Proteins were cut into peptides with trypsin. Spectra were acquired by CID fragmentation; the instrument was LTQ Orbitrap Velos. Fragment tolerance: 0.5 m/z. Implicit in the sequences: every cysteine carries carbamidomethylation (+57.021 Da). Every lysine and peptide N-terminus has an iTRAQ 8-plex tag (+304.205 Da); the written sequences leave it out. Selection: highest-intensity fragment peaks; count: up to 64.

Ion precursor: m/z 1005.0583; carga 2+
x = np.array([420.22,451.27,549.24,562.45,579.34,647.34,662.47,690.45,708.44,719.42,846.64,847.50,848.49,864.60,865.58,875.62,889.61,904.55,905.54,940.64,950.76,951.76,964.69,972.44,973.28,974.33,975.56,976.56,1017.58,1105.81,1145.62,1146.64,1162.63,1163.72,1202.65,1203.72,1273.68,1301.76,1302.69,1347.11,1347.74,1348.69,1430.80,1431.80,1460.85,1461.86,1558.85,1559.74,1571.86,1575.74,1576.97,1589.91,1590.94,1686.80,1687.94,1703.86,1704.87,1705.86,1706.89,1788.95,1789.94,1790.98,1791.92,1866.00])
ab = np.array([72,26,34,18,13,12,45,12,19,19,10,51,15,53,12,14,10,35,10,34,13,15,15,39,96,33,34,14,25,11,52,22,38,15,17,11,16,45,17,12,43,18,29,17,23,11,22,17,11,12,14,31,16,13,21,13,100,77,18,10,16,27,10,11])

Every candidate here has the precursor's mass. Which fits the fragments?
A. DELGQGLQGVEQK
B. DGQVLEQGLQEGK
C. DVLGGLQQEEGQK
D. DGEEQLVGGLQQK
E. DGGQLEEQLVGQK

Answer A: DELGQGLQGVEQK. The b and y ions that match come to 21 for A, 4 for B, 6 for C, 9 for D and 12 for E.

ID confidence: 99%
Fragment assignments: 451.27 -> y1 | 579.34 -> y2 | 708.44 -> y3 | 864.60 -> y5 | 1105.81 -> y7 | 1162.63 -> y8 | 1347.74 -> y10 | 1460.85 -> y11 | 1589.91 -> y12 | 420.22 -> b1 | 549.24 -> b2 | 662.47 -> b3 | 719.42 -> b4 | 847.50 -> b5 | 904.55 -> b6 | 1017.58 -> b7 | 1145.62 -> b8 | 1202.65 -> b9 | 1301.76 -> b10 | 1430.80 -> b11 | 1558.85 -> b12 | 562.45 -> y2-NH3 | 690.45 -> y3-H2O | 975.56 -> y6-NH3 | 1571.86 -> y12-H2O | 1273.68 -> y9-NH3 or a10 | 848.49 -> b5 iso1 | 865.58 -> y5 iso1 | 905.54 -> b6 iso1 | 976.56 -> y6-NH3 iso1 | 1146.64 -> b8 iso1 | 1163.72 -> y8 iso1 | 1203.72 -> b9 iso1 | 1302.69 -> b10 iso1 | 1348.69 -> y10 iso1 | 1431.80 -> b11 iso1 | 1461.86 -> y11 iso1 | 1559.74 -> b12 iso1 | 1590.94 -> y12 iso1